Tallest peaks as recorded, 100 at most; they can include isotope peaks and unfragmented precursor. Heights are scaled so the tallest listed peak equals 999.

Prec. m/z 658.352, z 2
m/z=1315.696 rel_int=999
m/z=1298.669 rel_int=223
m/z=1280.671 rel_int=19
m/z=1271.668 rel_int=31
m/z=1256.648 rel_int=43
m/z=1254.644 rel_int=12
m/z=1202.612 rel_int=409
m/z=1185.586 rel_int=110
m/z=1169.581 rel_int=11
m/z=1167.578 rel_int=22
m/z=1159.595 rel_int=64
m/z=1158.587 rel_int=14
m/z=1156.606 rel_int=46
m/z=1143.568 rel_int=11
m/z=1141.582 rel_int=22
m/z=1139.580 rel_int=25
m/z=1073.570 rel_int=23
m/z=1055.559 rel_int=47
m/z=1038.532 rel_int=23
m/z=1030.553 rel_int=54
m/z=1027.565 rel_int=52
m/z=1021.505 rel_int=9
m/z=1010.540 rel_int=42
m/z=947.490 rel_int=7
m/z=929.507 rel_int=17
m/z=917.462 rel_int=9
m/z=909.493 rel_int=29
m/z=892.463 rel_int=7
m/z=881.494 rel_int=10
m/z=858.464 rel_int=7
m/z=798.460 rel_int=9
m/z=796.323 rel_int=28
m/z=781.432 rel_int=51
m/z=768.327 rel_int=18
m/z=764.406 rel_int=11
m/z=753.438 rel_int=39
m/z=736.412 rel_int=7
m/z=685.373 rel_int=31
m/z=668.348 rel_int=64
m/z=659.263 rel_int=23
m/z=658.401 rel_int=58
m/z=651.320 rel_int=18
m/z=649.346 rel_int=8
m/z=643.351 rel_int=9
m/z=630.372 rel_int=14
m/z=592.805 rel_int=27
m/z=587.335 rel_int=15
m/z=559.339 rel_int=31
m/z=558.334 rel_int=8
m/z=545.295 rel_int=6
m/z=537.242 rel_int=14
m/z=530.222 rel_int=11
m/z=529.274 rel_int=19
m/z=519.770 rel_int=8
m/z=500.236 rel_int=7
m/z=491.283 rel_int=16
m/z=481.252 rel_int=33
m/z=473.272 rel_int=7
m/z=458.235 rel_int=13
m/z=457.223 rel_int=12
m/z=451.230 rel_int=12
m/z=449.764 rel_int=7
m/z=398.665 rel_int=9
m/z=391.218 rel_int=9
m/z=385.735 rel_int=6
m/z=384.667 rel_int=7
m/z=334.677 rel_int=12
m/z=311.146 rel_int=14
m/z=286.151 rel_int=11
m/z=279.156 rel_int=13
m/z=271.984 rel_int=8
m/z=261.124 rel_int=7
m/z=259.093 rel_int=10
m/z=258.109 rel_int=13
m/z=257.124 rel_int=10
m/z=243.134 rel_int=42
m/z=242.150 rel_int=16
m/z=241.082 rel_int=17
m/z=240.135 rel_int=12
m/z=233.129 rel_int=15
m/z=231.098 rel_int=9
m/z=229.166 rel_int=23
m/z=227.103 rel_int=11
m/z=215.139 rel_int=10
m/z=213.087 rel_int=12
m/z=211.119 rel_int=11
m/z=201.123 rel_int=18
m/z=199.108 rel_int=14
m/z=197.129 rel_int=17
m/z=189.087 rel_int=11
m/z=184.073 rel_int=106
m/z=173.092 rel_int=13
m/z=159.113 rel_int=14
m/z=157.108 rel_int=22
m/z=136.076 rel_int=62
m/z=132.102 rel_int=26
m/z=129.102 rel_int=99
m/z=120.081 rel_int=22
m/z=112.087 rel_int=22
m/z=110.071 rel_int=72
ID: RETAARIQEEL
Confidence: 99%
PTMs: none
Calculated monoisotopic mass: 1314.6892 Da
Matched intensity: 44%
Bonds covered: 9 of 10
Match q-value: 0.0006
Protein's organism: Homo sapiens
Observed mass: 1314.689 Da
Labelled peaks:
132.102	y1
858.464	y7
929.507	y8
1030.553	y9
1159.595	y10
286.151	b2
458.235	b4
529.274	b5
685.373	b6
798.460	b7
1055.559	b9
592.805	b10++
243.134	y2-H2O
500.236	y4-H2O
1141.582	y10-H2O
668.348	b6-NH3
334.677	b6-NH3++
781.432	b7-NH3
391.218	b7-NH3++
909.493	b8-NH3
1038.532	b9-NH3
519.770	b9-NH3++
1167.578	b10-NH3
1027.565	a9
649.346	precursor-H2O++
1315.696	precursor
112.087	immonium R-NH3

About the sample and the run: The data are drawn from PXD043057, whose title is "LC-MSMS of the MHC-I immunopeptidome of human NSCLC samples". The sample under study is from Homo sapiens. Proteogenomic study of the MHC class I immunopeptidome of primary non-small cell lung cancer tumors, using sample-specific RNA-seq databases to identify MHC I-associated peptides and classify them as mutated or unmutated tumor antigens. All runs are tumor samples from individual patients, some injected twice, with no treatment or control groups. Experimental condition: material: lung tumor tissue; clinical group: non-small cell lung carcinoma; extract: MHC class I immunoprecipitation (W6/32), eluted peptides. Protease: none. Data acquired on orbitrap.